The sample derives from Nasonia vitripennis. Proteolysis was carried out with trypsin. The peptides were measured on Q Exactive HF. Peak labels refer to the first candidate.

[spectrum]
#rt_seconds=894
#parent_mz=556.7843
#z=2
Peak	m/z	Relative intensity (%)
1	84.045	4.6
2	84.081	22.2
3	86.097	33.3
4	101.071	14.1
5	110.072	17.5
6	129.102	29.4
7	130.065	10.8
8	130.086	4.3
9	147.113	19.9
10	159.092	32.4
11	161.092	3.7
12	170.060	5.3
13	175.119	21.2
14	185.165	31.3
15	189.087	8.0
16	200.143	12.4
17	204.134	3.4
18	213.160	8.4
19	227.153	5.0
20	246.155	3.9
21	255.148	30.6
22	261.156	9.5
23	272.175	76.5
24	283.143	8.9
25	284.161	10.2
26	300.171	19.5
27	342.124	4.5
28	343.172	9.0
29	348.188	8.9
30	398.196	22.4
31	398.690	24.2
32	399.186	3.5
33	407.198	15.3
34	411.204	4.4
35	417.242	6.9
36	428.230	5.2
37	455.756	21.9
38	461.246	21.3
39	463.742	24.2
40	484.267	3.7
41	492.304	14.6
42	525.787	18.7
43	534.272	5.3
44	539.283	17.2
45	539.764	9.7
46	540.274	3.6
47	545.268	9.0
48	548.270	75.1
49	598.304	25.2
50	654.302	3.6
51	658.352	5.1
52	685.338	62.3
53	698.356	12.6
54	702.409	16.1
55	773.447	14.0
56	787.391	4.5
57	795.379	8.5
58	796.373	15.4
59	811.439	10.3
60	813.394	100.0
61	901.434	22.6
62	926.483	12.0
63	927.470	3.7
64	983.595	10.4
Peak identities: 813.394 = y7, 272.175 = a2, 548.270 = precursor-NH3^2, 685.338 = y6, 86.097 = Imm-L/I, 159.092 = Imm-W, 598.304 = y5, 398.690 = y7-NH3^2, 463.742 = y8^2, 398.196 = y7-H2O^2, 461.246 = y4, 175.119 = y1, 300.171 = b2, 110.072 = Imm-H, 796.373 = y7-NH3, 407.198 = y7^2, 101.071 = Imm-Q, 926.483 = y8, 343.172 = y6^2, 795.379 = y7-H2O, 428.230 = b3, 84.045 = Imm-Q-NH3, 411.204 = b3-NH3, 246.155 = y2
Candidate: WLQSHSQAR [99%]
Molecular formula: C48H73N17O14; Calculated monoisotopic mass: 1111.5523 Da; Precursor mass error: +1.6 ppm; Share of listed intensity explained: 59%; Source protein: Dipeptidyl peptidase 3 (100117644, A0A7M7H393); Precursor neutral mass: 1111.554 Da; Stretches of unproven order: S6-Q7
Likely co-fragmented peptide: VINEISSSHK/2 at m/z 557.30, with 147.113 = y1, 213.160 = b2, 545.268 = y5, 658.352 = y6, 787.391 = y7, 901.434 = y8